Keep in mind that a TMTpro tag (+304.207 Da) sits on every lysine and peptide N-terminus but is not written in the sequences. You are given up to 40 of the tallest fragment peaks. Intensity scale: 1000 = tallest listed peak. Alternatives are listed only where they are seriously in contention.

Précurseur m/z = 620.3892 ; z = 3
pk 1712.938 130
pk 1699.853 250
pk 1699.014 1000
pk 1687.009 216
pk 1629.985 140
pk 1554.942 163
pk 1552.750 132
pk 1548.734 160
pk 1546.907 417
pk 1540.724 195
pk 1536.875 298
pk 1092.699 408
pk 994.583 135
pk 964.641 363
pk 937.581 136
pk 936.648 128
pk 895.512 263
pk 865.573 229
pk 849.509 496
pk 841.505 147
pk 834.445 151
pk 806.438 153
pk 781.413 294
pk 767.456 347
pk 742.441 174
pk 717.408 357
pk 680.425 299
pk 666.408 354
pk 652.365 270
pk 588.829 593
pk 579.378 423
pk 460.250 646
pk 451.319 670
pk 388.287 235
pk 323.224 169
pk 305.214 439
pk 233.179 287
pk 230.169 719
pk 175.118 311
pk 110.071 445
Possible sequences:
  KQVQTSQK [0.99]
Molecular formula: C63[13C]21H146N16[15N]6O23 | Calculated mass: 1858.1458 Da | Mass error: -0.0 ppm | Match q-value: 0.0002 | Taxon: Mus musculus | Measured neutral mass: 1858.146 Da | Order not shown by the fragments: K1-Q2
Fragment matches: 451.319 y1; 579.378 y2; 666.408 y3; 767.456 y4; 895.512 y5; 994.583 y6; 865.573 b2; 964.641 b3; 1092.699 b4; 936.648 a3; 305.214 cleaved tag

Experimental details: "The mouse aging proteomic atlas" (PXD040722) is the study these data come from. Species sampled: Mus musculus. Experimental condition: strain: C57BL/6J; genotype: wild type; mixed in run: ages 6, 15, 24 and 30 months. The protease used was trypsin. Instrument | Orbitrap Fusion Lumos.